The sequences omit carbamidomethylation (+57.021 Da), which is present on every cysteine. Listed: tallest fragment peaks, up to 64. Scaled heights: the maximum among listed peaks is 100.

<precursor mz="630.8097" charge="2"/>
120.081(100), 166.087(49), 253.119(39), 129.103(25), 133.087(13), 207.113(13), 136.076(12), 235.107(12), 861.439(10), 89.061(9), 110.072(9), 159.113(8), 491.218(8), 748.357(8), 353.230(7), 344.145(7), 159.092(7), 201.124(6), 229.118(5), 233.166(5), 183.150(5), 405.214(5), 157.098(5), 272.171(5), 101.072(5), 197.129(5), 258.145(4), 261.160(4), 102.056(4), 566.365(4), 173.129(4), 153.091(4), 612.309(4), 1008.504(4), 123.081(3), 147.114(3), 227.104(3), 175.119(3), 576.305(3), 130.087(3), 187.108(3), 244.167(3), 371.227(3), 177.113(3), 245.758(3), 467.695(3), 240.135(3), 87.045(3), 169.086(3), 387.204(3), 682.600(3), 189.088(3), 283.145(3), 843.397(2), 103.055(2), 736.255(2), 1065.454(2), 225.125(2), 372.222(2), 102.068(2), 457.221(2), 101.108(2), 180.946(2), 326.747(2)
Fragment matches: 166.087 [y1 +F], 253.119 [y2 +S], 258.145 [b2 +KE], 405.214 [b3 +F], 748.357 [b6 +LDD], 861.439 [b7 +L], 1008.504 [b8 +F], 235.107 [y2-H2O], 240.135 [b2-H2O], 387.204 [b3-H2O], 101.108 [a1], 201.124 [int. LD-CO], 229.118 [int. LD], 233.166 [int. FL-CO], 261.160 [int. FL], 344.145 [int. LDD], 491.218 [int. FLDD], 102.056 [immonium E], 120.081 [immonium F]
Likeliest peptide: KEFLDDLFSF (confidence 0.99)
Theoretical neutral mass: 1259.6074 Da; Error: -2.0 ppm; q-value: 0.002; Specificity: one end was not made by the enzyme; Stretches of unproven order: K1-E2, L4-D6

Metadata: Cleavage enzyme: trypsin. Fragment spectra were generated by HCD and measured on Q Exactive HF.